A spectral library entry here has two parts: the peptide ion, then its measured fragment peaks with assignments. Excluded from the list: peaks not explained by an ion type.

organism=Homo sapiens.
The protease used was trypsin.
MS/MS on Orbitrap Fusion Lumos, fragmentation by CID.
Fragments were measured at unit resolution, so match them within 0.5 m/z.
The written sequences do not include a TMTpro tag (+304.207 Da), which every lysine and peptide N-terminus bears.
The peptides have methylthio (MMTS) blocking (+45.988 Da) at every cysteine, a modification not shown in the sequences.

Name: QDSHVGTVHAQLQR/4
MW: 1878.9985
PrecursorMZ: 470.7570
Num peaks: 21
376.86 8 y6 2+
386.80 17 b4 2+
416.15 19 y3 or y11 3+
422.64 16 b9 3+
433.32 3 b1
436.35 9 b5 2+
445.05 100 y12 3+
464.89 8 b6 2+
466.38 10 parent-H2O 4+
505.45 19 y9 2+
544.32 7 y4
545.19 2 y4 13C
548.29 45 b2
549.29 10 b2 13C
554.98 28 y10 2+
564.96 9 b8 2+
615.34 15 y5
616.34 4 y5 13C
623.49 3 y11 2+
635.33 6 b3
636.29 2 b3 13C
How sure: high, 99%